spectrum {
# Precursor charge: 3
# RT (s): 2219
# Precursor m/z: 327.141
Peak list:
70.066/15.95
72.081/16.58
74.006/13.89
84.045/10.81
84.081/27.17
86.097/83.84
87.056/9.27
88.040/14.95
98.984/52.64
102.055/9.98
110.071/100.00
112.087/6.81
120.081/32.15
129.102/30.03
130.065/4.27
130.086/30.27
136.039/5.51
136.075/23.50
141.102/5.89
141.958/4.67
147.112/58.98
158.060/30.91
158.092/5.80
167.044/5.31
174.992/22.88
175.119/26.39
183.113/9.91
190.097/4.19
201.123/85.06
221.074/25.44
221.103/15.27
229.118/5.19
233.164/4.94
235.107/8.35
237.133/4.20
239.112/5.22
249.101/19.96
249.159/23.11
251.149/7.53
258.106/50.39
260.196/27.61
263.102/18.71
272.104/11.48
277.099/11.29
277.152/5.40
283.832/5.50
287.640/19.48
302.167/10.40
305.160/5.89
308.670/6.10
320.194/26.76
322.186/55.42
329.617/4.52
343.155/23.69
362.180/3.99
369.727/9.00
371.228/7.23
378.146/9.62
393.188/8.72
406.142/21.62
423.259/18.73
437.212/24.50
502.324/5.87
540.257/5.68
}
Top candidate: M[Oxidation]FE[Dehydrated]HDFR (probable)
Modified residues: oxidation on M1 and dehydration on E3; Chemical formula: C44H58N12O12S; Monoisotopic mass: 978.4018 Da; Intensity explained: 31%; Species: Homo sapiens; Measured neutral mass: 978.401 Da
Explained peaks: 88.040: D immonium | 110.071: H immonium | 112.087: R-NH3 immonium | 120.081: F immonium | 158.092: y1-NH3 | 175.119: y1 | 263.102: b4-H2O^2 | 272.104: b4^2 | 277.099: b2-H2O | 287.640: y4^2 | 305.160: y2-NH3 | 322.186: y2 | 329.617: b5^2 | 343.155: y5^2 | 378.146: a3 | 406.142: b3 | 437.212: y3

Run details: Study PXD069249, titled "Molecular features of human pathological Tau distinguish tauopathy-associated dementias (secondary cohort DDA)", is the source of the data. The sample is from Homo sapiens. Sample conditions: material: brain tissue, Brodmann area 39; extract: sarkosyl-insoluble fraction; clinical group: corticobasal degeneration. The proteins were cleaved with trypsin. Instrument used: Q Exactive HF. Fragmentation used: HCD.